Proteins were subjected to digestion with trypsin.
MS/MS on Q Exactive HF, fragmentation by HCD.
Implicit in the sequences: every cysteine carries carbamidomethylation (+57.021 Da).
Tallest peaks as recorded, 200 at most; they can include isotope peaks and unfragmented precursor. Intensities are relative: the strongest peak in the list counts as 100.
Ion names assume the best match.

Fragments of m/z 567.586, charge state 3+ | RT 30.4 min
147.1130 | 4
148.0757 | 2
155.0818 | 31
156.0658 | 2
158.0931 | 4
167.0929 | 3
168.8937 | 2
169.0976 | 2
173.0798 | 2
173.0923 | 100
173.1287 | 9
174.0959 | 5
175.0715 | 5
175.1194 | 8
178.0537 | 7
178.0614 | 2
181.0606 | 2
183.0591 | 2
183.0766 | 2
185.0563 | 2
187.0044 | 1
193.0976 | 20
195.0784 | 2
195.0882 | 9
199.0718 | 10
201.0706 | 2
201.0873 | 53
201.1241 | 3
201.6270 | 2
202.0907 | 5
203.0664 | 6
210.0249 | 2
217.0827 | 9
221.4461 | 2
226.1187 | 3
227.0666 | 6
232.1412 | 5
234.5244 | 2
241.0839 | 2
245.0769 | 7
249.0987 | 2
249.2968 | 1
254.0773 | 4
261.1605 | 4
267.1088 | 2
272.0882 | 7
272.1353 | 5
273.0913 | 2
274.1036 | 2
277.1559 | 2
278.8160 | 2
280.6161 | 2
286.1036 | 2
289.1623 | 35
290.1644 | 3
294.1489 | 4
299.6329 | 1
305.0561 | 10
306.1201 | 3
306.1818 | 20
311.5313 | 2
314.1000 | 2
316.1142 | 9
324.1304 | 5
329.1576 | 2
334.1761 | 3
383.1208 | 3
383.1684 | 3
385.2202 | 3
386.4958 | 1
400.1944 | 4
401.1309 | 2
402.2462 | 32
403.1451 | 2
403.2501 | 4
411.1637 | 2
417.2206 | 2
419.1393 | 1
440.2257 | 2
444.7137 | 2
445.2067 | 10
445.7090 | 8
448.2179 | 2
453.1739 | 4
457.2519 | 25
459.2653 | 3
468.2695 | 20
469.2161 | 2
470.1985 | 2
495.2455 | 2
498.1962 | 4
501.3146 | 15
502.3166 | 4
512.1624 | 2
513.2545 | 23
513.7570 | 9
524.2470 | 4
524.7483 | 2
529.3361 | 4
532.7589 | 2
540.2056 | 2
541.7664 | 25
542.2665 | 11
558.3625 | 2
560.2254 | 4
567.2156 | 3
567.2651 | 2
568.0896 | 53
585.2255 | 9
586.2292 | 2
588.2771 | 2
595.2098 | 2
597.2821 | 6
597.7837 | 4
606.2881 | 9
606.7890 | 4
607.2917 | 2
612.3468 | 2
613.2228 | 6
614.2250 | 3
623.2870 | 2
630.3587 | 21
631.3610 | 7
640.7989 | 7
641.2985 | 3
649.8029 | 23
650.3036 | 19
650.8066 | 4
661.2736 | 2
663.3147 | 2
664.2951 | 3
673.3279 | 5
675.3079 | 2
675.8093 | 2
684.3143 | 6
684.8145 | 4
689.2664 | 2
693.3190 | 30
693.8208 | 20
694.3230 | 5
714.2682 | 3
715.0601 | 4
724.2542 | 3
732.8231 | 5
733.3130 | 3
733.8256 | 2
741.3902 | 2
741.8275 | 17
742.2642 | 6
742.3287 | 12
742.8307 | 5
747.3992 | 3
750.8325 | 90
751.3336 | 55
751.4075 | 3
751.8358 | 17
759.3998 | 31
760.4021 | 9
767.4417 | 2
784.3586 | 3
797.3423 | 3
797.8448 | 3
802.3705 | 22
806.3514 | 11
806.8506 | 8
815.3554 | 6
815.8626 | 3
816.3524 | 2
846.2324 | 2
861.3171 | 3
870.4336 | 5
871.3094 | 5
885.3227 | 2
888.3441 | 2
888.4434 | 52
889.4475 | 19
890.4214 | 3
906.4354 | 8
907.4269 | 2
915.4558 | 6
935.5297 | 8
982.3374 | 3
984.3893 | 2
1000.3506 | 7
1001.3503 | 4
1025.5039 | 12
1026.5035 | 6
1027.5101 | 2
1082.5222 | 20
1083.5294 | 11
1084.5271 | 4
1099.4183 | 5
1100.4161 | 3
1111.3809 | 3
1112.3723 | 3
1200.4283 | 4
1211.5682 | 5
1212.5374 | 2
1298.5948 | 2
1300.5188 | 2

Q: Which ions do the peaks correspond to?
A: [(175.1194, "y1 +R"), (232.1412, "y2 +G"), (289.1623, "y3 +G"), (402.2462, "y4 +L"), (501.3146, "y5 +V"), (630.3587, "y6 +E"), (759.3998, "y7 +E"), (888.4434, "y8 +E"), (1025.5039, "y9 +H"), (513.2545, "y9 2+"), (1082.5222, "y10 +G"), (541.7664, "y10 2+"), (1211.5682, "y11 +E"), (606.2881, "y11 2+"), (1298.5948, "y12 +S"), (649.8029, "y12 2+"), (693.3190, "y13 2+ +S"), (750.8325, "y14 2+ +D"), (815.3554, "y15 2+ +E"), (201.0873, "b2 +AE"), (316.1142, "b3 +D"), (403.1451, "b4 +S"), (1200.4283, "b11"), (158.0931, "y1-NH3"), (272.1353, "y3-NH3"), (385.2202, "y4-NH3"), (612.3468, "y6-H2O"), (741.3902, "y7-H2O"), (870.4336, "y8-H2O"), (532.7589, "y10-H2O 2+"), (597.2821, "y11-H2O 2+"), (640.7989, "y12-H2O 2+"), (684.3143, "y13-H2O 2+"), (741.8275, "y14-H2O 2+"), (806.3514, "y15-H2O 2+"), (183.0766, "b2-H2O"), (173.0923, "a2"), (167.0929, "internal-GH-CO"), (175.0715, "internal-SS"), (185.0563, "internal-DS-H2O"), (195.0882, "internal-GH"), (199.0718, "internal-SE-H2O"), (203.0664, "internal-DS"), (217.0827, "internal-SE"), (227.0666, "internal-ED-H2O"), (245.0769, "internal-ED"), (249.0987, "internal-HE-H2O"), (267.1088, "internal-HE"), (274.1036, "internal-SEG"), (306.1201, "internal-EGH-H2O"), (324.1304, "internal-EGH"), (411.1637, "internal-SEGH"), (419.1393, "internal-EDSS"), (453.1739, "internal-EGHE"), (174.0959, "a2 isotope"), (202.0907, "b2 isotope"), (290.1644, "y3 isotope"), (403.2501, "y4 isotope"), (502.3166, "y5 isotope"), (513.7570, "y9 2+ isotope"), (542.2665, "y10 2+ isotope"), (597.7837, "y11-H2O 2+ isotope"), (606.7890, "y11 2+ isotope"), (607.2917, "y11 2+ 2nd isotope"), (631.3610, "y6 isotope"), (641.2985, "y12-H2O 2+ isotope"), (650.3036, "y12 2+ isotope"), (650.8066, "y12 2+ 2nd isotope"), (684.8145, "y13-H2O 2+ isotope"), (693.8208, "y13 2+ isotope"), (694.3230, "y13 2+ 2nd isotope"), (742.3287, "y14-H2O 2+ isotope"), (742.8307, "y14-H2O 2+ 2nd isotope"), (751.3336, "y14 2+ isotope"), (751.8358, "y14 2+ 2nd isotope"), (760.4021, "y7 isotope"), (806.8506, "y15-H2O 2+ isotope"), (815.8626, "y15 2+ isotope"), (889.4475, "y8 isotope"), (1026.5035, "y9 isotope"), (1027.5101, "y9 2nd isotope"), (1083.5294, "y10 isotope"), (1084.5271, "y10 2nd isotope")]

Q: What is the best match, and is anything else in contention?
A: AEDSSEGHEEEVLGGR (prob. 99%)

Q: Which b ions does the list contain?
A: b2, b3, b4 and b11.